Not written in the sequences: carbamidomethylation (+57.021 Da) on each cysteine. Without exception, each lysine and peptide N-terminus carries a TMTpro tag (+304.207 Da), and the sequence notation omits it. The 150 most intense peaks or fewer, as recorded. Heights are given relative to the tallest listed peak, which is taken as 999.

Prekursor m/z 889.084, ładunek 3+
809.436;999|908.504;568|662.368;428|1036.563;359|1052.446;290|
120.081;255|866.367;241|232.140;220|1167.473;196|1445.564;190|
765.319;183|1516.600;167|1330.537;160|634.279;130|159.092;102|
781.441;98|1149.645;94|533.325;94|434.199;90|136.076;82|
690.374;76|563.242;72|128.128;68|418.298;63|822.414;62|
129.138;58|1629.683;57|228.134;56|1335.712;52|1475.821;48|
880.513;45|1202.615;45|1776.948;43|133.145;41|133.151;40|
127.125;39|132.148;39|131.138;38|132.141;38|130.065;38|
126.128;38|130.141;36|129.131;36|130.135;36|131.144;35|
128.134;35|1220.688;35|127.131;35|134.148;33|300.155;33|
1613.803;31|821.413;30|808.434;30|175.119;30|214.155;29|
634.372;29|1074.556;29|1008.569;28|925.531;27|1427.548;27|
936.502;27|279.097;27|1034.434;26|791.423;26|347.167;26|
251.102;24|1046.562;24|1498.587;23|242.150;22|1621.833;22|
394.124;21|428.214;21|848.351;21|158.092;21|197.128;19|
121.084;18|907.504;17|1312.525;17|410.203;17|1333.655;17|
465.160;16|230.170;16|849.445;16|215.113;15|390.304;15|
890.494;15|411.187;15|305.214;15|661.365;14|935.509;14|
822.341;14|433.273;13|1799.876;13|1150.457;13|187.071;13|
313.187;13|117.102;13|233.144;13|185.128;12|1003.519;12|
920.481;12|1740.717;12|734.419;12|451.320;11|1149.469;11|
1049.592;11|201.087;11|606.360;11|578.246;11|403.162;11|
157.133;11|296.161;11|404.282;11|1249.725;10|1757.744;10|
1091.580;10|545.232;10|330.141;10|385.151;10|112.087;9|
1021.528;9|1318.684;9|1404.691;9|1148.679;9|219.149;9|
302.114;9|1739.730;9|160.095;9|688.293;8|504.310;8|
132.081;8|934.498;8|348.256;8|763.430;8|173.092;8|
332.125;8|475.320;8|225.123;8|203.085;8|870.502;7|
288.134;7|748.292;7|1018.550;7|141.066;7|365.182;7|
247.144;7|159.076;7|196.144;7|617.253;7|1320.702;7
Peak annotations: immonium R-NH3 at 112.087, immonium F at 120.081, immonium F M+1 at 121.084, tag reporter at 126.128, tag reporter at 127.125, tag reporter at 127.131, tag reporter at 128.128, tag reporter at 128.134, tag reporter at 129.131, tag reporter at 129.138, tag reporter at 130.135, tag reporter at 130.141, tag reporter at 131.138, tag reporter at 131.144, tag reporter at 132.141, tag reporter at 132.148, tag reporter at 133.145, tag reporter at 133.151, tag reporter at 134.148, immonium Y at 136.076, int(LA-CO) at 157.133, y1-NH3 at 158.092, int(AD-CO) at 159.076, immonium W at 159.092, immonium W M+1 at 160.095, int(AE-CO) at 173.092, y1 at 175.119, int(LA) at 185.128, int(AD) at 187.071, int(AE) at 201.087, int(MA) at 203.085, int(QL-CO) at 214.155, y2-NH3 at 215.113, int(FV-CO) at 219.149, int(VQ) at 228.134, y2 at 232.140, y2 M+1 at 233.144, int(QL) at 242.150, int(FV) at 247.144, int(DY-CO) at 251.102, int(DY) at 279.097, int(WT) at 288.134, int(LAD) at 300.155, int(DW) at 302.114, cleaved tag at 305.214, int(QLA) at 313.187, y3-NH3 at 330.141, int(MAE) at 332.125, y3 at 347.167, int(DWT-H2O) at 385.151, a1 at 390.304, int(DYD) at 394.124, int(DWT) at 403.162, b1 at 418.298, int(QLAD) at 428.214, y4 at 434.199, int(ADYD) at 465.160, b2 at 533.325, y5-H2O at 545.232, y5 at 563.242, y6-NH3 at 617.253, y6 at 634.279, a3 at 634.372, b3 at 662.368, y7-NH3 at 748.292, y7 at 765.319, a4 at 781.441, b4-H2O at 791.423, b4 at 809.436, y8-H2O at 848.351, y8 at 866.367, a5 at 880.513, b5 at 908.504, a6 at 1008.569, b6-H2O at 1018.550, y9-H2O at 1034.434, b6 at 1036.563, y9 at 1052.446, y10-H2O at 1149.469, b7 at 1149.645, y10-NH3 at 1150.457, y10 at 1167.473, b8 at 1220.688, y11-H2O at 1312.525, b9-NH3 at 1318.684, y11 at 1330.537, b9 at 1335.712, y12-H2O at 1427.548, y12 at 1445.564, y13-H2O at 1498.587, y13 at 1516.600, b11 at 1613.803, y14 at 1629.683, y15-H2O at 1739.730, y15-NH3 at 1740.717, y15 at 1757.744, b12 at 1799.876
Best candidate: IDEFVQLADYDWTMAESDGR
Confidence: 99%
Mods: only the fixed ones
Calculated mass: 2664.2338 Da
Share of listed intensity explained: 88%
Backbone bonds with an ion: 19 of 19
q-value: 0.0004
Protein match: Exocyst complex component 6 (Exoc6, O54923)
Protein positions: 609-628

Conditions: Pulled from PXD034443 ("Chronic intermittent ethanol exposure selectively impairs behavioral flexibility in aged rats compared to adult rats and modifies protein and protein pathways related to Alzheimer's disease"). organism=Rattus norvegicus. The protease here was trypsin. Instrument: Q Exactive HF.